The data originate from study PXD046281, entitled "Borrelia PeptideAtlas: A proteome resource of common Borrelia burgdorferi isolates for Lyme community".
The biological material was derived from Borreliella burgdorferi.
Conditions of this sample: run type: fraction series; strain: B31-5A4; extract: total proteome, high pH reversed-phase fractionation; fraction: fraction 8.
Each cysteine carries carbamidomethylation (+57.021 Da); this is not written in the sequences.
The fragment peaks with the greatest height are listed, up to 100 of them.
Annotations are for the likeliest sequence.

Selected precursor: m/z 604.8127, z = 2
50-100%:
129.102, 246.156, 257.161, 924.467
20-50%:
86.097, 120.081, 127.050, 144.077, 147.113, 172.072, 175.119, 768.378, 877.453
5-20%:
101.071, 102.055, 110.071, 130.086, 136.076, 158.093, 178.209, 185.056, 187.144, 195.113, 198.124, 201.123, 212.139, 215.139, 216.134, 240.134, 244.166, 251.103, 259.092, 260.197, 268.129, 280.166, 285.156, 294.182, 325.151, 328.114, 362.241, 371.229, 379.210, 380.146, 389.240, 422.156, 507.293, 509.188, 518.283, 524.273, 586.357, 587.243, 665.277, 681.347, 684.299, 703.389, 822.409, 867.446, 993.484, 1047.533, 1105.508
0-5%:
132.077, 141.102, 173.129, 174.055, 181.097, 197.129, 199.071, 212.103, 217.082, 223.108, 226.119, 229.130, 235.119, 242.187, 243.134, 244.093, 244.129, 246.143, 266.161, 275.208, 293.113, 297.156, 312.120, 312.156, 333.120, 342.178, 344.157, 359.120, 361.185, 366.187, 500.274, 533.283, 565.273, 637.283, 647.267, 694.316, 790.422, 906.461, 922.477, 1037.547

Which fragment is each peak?
- 147.113: y1 +K
- 260.197: y2 +I
- 768.378: y6
- 867.446: y7 +V
- 924.467: y8 +G
- 129.102: y1-H2O
- 130.086: y1-NH3
- 242.187: y2-H2O
- 906.461: y8-H2O
- 380.146: internal YTN[Deamidated]
- 509.188: internal EYTN[Deamidated]
- 86.097: imm(L/I)
- 102.055: imm(E)
- 136.076: imm(Y)

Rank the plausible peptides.
[Acetyl]-LEGVEYTN[Deamidated]IK (very likely)

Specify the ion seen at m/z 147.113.
m/z 147.113, ion y1, the last residue (K), charge 1+.

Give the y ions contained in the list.
y1, y2, y6, y7 and y8.